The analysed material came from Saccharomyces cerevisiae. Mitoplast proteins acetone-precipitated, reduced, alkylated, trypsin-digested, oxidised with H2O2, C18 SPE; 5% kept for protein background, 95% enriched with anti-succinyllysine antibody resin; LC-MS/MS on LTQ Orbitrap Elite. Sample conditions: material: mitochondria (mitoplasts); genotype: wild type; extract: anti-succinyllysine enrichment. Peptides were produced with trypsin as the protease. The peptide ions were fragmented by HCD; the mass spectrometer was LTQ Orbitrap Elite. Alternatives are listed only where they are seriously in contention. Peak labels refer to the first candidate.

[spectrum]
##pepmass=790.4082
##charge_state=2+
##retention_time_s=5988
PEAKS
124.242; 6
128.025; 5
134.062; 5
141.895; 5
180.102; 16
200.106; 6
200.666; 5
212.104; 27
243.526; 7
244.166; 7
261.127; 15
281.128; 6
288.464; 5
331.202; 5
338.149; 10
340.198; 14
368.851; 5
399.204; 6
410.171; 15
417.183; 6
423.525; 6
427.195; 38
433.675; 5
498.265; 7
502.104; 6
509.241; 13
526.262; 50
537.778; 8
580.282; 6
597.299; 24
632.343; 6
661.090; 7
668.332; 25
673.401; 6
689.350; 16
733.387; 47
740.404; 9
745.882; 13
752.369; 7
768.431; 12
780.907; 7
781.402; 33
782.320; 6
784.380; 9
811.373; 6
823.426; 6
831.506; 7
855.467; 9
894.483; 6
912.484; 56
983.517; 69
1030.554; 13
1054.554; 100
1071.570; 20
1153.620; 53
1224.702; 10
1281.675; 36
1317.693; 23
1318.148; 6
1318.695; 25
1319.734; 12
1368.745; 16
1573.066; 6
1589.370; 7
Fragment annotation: [(212.104, "b(2)"), (281.128, "b(3)-H2O"), (338.149, "b(4)-H2O"), (340.198, "y(3)"), (410.171, "b(5)-NH3"), (427.195, "b(5)"), (498.265, "a(6)"), (509.241, "b(6)-NH3"), (526.262, "b(6)"), (580.282, "b(7)-NH3"), (597.299, "b(7)"), (632.343, "y(13)-H2O²⁺"), (668.332, "b(8)"), (689.350, "b(14)²⁺"), (733.387, "y(15)²⁺"), (745.882, "b(15)²⁺"), (768.431, "y(6)"), (781.402, "parent-H2O²⁺"), (855.467, "y(7)"), (912.484, "y(8)"), (983.517, "y(9)"), (1054.554, "y(10)"), (1153.620, "y(11)"), (1281.675, "y(13)")]
Top hit: NPSGAVAAGSK[Succinyl]SLHLA, good, 90%
PTMs: succinylation on K11
Chemical formula: C67H110N20O24
Precursor mass error: +1.1 ppm
Matched intensity: 67%
Bonds covered: 12 of 15
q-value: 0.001
Order taken from the database: G4-A5, K11-L13